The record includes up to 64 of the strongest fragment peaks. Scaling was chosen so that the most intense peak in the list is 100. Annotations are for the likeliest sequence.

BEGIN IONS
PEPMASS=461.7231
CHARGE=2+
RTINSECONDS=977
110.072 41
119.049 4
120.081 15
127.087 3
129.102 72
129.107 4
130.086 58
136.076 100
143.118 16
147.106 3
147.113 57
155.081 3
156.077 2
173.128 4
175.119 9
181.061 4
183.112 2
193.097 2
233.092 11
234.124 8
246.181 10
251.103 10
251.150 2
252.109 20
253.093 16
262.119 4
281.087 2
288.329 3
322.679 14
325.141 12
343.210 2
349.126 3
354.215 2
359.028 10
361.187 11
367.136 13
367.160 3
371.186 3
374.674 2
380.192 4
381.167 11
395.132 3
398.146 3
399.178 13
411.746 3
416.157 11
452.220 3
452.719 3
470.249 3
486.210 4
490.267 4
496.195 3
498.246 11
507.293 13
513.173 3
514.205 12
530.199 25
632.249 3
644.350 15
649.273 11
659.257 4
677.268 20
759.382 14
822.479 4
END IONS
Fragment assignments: {"147.113": "y1 +K", "246.181": "y2 +V", "507.293": "y4 +NF", "644.350": "y5 +H", "322.679": "y5^2+", "759.382": "y6 +D", "380.192": "y6^2+", "416.157": "b3 +YDH", "530.199": "b4 +N", "677.268": "b5 +F", "129.102": "y1-H2O", "130.086": "y1-NH3", "490.267": "y4-NH3", "371.186": "y6-H2O^2+", "398.146": "b3-H2O", "513.173": "b4-NH3", "659.257": "b5-H2O", "251.103": "a2", "649.273": "a5", "452.719": "precursor-H2O^2+", "234.124": "NF-CO internal", "252.109": "HN internal", "253.093": "DH internal", "262.119": "NF internal", "361.187": "NFV internal", "367.136": "DHN internal", "399.178": "HNF internal", "498.246": "HNFV internal", "514.205": "DHNF internal", "110.072": "imm. H", "120.081": "imm. F", "136.076": "imm. Y"}
Match: YDHNFVK
Confidence in the match: firm
Alternatives: -
Mass error: -3.1 ppm
Explained intensity: 81%
Source protein: Dipeptidyl peptidase 1 (CTSC, P53634)
Species: Homo sapiens
Observed mass: 921.432 Da
Stretches of unproven order: none

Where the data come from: organism=Homo sapiens. Sample conditions: material: sputum. Enzymatic digestion was performed using trypsin. Instrument = Q Exactive HF.